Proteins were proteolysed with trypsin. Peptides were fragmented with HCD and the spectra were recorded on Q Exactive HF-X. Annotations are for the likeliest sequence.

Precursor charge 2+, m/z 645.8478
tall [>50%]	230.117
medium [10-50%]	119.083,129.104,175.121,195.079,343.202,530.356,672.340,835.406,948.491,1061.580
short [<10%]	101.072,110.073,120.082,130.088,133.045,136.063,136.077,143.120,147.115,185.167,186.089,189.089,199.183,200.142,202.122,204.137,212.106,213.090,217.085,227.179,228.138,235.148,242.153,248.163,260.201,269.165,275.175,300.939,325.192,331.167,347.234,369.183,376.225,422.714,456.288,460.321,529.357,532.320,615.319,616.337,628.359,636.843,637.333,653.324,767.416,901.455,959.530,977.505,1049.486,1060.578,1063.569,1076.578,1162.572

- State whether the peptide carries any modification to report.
  No modification to report.

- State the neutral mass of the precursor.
  1289.681 Da. Working: subtract the proton mass 1.00728 from the m/z, then multiply by 2.

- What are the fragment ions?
  y1 +K 147.115
y2 +G 204.137
y3 +A 275.175
y6 +PNE 615.319
y7 +G 672.340
y8 +Y 835.406
y9 +I 948.491
y10 +I 1061.580
b2 +TQ 230.117
b3 +I 343.202
b4 +I 456.288
y1-H2O 129.104
y1-NH3 130.088
b2-H2O 212.106
b2-NH3 213.090
b3-H2O 325.192
a2 202.122
precursor-H2O^2+ 636.843
precursor-NH3^2+ 637.333
internal II-CO 199.183
internal II 227.179
internal QI 242.153
immonium Q 101.072
immonium Y 136.077

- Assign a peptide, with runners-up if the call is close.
  TQIIYGPNEAGK
Certainty: 0.99

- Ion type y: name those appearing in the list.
  y1, y2, y3, y6, y7, y8, y9 and y10.

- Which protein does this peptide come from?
  YhaN AAA domain-containing protein (CNY62_03330, A0A1D2LVH4, Brochothrix thermosphacta), residues 25 to 36 (not unique: other genes encoding it, 1).

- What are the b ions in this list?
  b2, b3 and b4.